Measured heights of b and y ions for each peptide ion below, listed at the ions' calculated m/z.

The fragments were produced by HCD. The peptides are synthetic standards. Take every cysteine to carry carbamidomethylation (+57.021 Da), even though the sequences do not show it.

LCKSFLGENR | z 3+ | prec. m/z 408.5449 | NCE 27
-----
x=175.1190 y=4 "y_1"
x=238.1166 y=2 "y_4(2+)"
x=274.1220 y=6 "b_2"
x=289.1619 y=17 "y_2"
x=294.6586 y=2 "y_5(2+)"
x=318.6623 y=2 "b_5(2+)"
x=402.2169 y=2 "b_3"
x=418.2045 y=9 "y_3"
x=475.2259 y=100 "y_4"
x=475.7563 y=12 "y_8(2+)"
x=489.2490 y=3 "b_4"
x=555.7717 y=38 "y_9(2+)"
x=588.3100 y=17 "y_5"
x=636.3174 y=10 "b_5"
x=735.3784 y=7 "y_6"
x=822.4105 y=26 "y_7"
-----

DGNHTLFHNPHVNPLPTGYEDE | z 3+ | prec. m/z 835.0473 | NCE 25
-----
x=148.0604 y=13 "y_1"
x=263.0874 y=30 "y_2"
x=392.1300 y=7 "y_3"
x=424.1575 y=2 "b_4"
x=461.7119 y=1 "b_8(2+)"
x=518.7334 y=3 "b_9(2+)"
x=525.2052 y=2 "b_5"
x=555.1933 y=3 "y_4"
x=612.2148 y=3 "y_5"
x=635.7892 y=5 "b_11(2+)"
x=638.2892 y=2 "b_6"
x=685.3234 y=6 "b_12(2+)"
x=734.3412 y=1 "y_13(2+)"
x=742.3449 y=28 "b_13(2+)"
x=785.3577 y=4 "b_7"
x=790.8713 y=10 "b_14(2+)"
x=791.3626 y=8 "y_14(2+)"
x=810.3152 y=36 "y_7"
x=847.4133 y=100 "b_15(2+)"
x=895.9397 y=3 "b_16(2+)"
x=922.4166 y=3 "b_8"
x=923.3993 y=1 "y_8"
x=946.4636 y=8 "b_17(2+)"
x=974.9742 y=19 "b_18(2+)"
x=1020.4520 y=3 "y_9"
x=1036.4595 y=3 "b_9"
x=1056.5060 y=19 "b_19(2+)"
x=1121.0272 y=19 "b_20(2+)"
x=1178.5406 y=5 "b_21(2+)"
-----

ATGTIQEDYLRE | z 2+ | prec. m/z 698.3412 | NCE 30
-----
x=148.0604 y=7 "y_1"
x=173.0921 y=27 "b_2"
x=230.1135 y=2 "b_3"
x=304.1616 y=19 "y_2"
x=331.1612 y=26 "b_4"
x=417.2456 y=12 "y_3"
x=444.2453 y=5 "b_5"
x=476.7222 y=5 "y_7(2+)"
x=572.3038 y=3 "b_6"
x=580.3090 y=26 "y_4"
x=612.2988 y=2 "y_10(2+)"
x=624.8146 y=2 "b_11(2+)"
x=662.8226 y=2 "y_11(2+)"
x=695.3359 y=41 "y_5"
x=824.3785 y=68 "y_6"
x=952.4371 y=100 "y_7"
x=1065.5211 y=32 "y_8"
x=1166.5688 y=6 "y_9"
x=1223.5902 y=22 "y_10"
-----

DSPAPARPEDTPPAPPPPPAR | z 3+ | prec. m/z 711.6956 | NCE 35
-----
x=175.1190 y=31 "y_1"
x=203.0663 y=3 "b_2"
x=220.6344 y=5 "y_4(2+)"
x=246.1561 y=1 "y_2"
x=269.1608 y=34 "y_5(2+)"
x=300.1190 y=5 "b_3"
x=317.6872 y=63 "y_6(2+)"
x=343.2088 y=4 "y_3"
x=366.2136 y=100 "y_7(2+)"
x=371.1561 y=8 "b_4"
x=440.2616 y=14 "y_4"
x=450.2585 y=2 "y_9(2+)"
x=498.7849 y=45 "y_10(2+)"
x=537.3143 y=55 "y_5"
x=569.2622 y=2 "b_11(2+)"
x=617.7886 y=6 "b_12(2+)"
x=634.3671 y=58 "y_6"
x=666.3149 y=12 "b_13(2+)"
x=695.3471 y=4 "b_7"
x=731.4199 y=86 "y_7"
x=750.3599 y=4 "b_15(2+)"
x=797.9205 y=2 "y_15(2+)"
x=802.4570 y=15 "y_8"
x=833.4390 y=3 "y_16(2+)"
x=881.9654 y=25 "y_17(2+)"
x=899.5098 y=30 "y_9"
x=917.4839 y=7 "y_18(2+)"
x=944.4654 y=6 "b_19(2+)"
x=966.0103 y=6 "y_19(2+)"
x=996.5625 y=3 "y_10"
x=1036.4694 y=18 "b_10"
x=1097.6102 y=2 "y_11"
x=1137.5171 y=17 "b_11"
x=1402.6598 y=7 "b_14"
-----

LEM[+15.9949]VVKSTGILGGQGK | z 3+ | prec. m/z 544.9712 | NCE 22
-----
x=243.1339 y=38 "b_2"
x=280.1635 y=29 "y_6(2+)"
x=336.7056 y=5 "y_7(2+)"
x=389.2143 y=10 "y_4"
x=390.1693 y=14 "b_3"
x=446.2358 y=100 "y_5"
x=481.2548 y=5 "b_9(2+)"
x=489.2378 y=10 "b_4"
x=523.3036 y=10 "y_11(2+)"
x=537.7968 y=29 "b_10(2+)"
x=559.3198 y=71 "y_6"
x=572.8379 y=19 "y_12(2+)"
x=588.3062 y=19 "b_5"
x=594.3389 y=29 "b_11(2+)"
x=622.3721 y=29 "y_13(2+)"
x=695.8898 y=100 "y_14(2+)"
x=729.4254 y=14 "y_8"
x=760.4111 y=24 "y_15(2+)"
x=961.5023 y=19 "b_9"
x=1074.5863 y=29 "b_10"
-----